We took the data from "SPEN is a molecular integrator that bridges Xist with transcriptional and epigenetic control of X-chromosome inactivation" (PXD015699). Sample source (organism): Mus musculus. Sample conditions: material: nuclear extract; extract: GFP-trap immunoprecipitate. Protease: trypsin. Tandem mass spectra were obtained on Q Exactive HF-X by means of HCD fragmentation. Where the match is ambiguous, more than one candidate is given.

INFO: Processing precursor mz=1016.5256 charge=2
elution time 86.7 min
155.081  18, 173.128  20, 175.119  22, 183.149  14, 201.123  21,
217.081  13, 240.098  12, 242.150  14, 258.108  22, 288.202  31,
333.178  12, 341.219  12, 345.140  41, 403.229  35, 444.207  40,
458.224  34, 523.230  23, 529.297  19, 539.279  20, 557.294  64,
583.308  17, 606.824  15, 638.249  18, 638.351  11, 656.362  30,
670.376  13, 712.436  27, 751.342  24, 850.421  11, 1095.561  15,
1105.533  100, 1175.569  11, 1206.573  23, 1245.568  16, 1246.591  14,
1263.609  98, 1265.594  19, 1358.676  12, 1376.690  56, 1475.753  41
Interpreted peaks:
155.08  int PG
173.13  int TV-CO
201.12  int TV
217.08  int SE
240.10  int EQ-H2O
242.15  int QI
258.11  int EQ
341.22  int QIV
345.14  int SEQ
444.21  b4
458.22  int SEQI
523.23  y4
529.30  a5
539.28  b5-H2O
557.29  b5
583.31  int PGTVLD
638.25  y5
638.35  b6-H2O
656.36  b6
751.34  y6
850.42  y7
1105.53  y10
1206.57  y11
1246.59  y12-NH3
1263.61  y12
1358.68  y13-H2O
1376.69  y13
1475.75  y14
Peptide: VSEQIVIGTPGTVLDWCSK, 99%
Residues whose order the peaks leave open: V1-Q4, P10-T12, W16-K19